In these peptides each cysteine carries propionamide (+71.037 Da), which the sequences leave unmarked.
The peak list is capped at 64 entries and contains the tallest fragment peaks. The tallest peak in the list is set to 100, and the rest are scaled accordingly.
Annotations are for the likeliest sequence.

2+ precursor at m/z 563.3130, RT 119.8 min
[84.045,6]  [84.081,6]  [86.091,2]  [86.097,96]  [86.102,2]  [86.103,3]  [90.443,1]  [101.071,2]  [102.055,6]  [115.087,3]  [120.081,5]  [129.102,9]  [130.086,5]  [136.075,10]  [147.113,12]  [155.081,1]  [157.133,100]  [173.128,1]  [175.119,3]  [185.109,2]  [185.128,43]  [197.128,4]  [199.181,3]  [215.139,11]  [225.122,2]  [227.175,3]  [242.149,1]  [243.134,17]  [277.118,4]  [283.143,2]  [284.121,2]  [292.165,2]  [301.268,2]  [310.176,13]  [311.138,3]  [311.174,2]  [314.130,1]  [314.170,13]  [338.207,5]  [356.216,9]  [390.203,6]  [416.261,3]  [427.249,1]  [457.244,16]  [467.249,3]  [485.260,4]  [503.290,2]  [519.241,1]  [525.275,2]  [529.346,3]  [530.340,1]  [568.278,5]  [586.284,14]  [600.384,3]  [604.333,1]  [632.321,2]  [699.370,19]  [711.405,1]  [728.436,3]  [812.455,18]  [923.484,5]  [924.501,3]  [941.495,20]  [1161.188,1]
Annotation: y1 147.11, y2 310.18, y3 457.24, y4 586.28, y5 699.37, y6 812.46, y7 941.50, b2 185.13, b3 314.17, y1-H2O 129.10, y1-NH3 130.09, y2-H2O 292.17, y4-H2O 568.28, y7-H2O 923.48, a2 157.13, int(LL-CO) 199.18, int(IE-CO) 215.14, int(IE-H2O) 225.12, int(LL) 227.18, int(IE) 243.13, int(EF) 277.12, int(FY-CO) 283.14, int(FY) 311.14, int(IEL-H2O) 338.21, int(IEL) 356.22, int(LEF) 390.20, int(ELLE) 485.26, imm. E-H2O 84.05, imm. K-NH3 84.08, imm. L/I 86.10, imm. E 102.06, imm. F 120.08, imm. Y 136.08
Matches:
1) AIELLEFYK (0.99)
Formula: C55H84N10O15; Precursor mass error: -0.3 ppm; Bonds covered: 7 of 8; Source protein: transketolase (PANT1444_LOCUS1571, A0A7S0E1X1); Residues: 741-749; Observed mass: 1124.611 Da; Residues whose order the peaks leave open: A1-I2

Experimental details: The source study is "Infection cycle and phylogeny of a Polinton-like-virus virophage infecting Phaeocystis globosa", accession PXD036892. Sample details: method: Q Exactive HF. The protease here was trypsin. Which fragmentation method? HCD.